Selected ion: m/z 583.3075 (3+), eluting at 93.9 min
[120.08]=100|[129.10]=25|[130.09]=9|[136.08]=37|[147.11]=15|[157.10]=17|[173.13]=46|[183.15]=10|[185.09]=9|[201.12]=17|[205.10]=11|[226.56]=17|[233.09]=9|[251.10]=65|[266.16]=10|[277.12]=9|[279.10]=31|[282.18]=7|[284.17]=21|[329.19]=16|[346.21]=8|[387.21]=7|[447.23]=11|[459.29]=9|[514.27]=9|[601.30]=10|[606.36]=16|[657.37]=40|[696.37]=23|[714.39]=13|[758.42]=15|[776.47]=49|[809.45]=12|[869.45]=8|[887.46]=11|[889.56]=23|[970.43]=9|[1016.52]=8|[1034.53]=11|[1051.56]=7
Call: TMS[Dehydrated]LVSIFETPLYHK
ID confidence: low
Other possibilities: TMSLVS[Dehydrated]IFETPLYHK (very low); T[Dehydrated]MSLVSIFETPLYHK (very low)
Protein match: Phosphotransacetylase (Ferpe_0345, H9UAE3) | Residues: 117-131 | Taxon: Fervidobacterium pennivorans
Peak labels for the leading candidate: 147.11 = y1, 284.17 = y2, 447.23 = y3, 657.37 = y5, 329.19 = y5++, 758.42 = y6, 887.46 = y7, 1034.53 = y8, 233.09 = b2, 514.27 = b5, 601.30 = b6, 714.39 = b7, 129.10 = y1-H2O, 130.09 = y1-NH3, 266.16 = y2-H2O, 869.45 = y7-H2O, 1016.52 = y8-H2O, 696.37 = b7-H2O, 205.10 = a2, 173.13 = int. SI-CO, 201.12 = int. SI, 277.12 = int. FE, 282.18 = int. S[Dehydrated]LV, 120.08 = F immonium, 136.08 = Y immonium

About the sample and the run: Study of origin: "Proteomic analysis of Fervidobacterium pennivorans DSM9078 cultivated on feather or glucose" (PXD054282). Taxonomy: Fervidobacterium pennivorans DSM 9078. Conditions of this sample: strain: DSM 9078; genome: CP003260. Proteins were digested with trypsin. Instrument for these spectra: Orbitrap Exploris 480.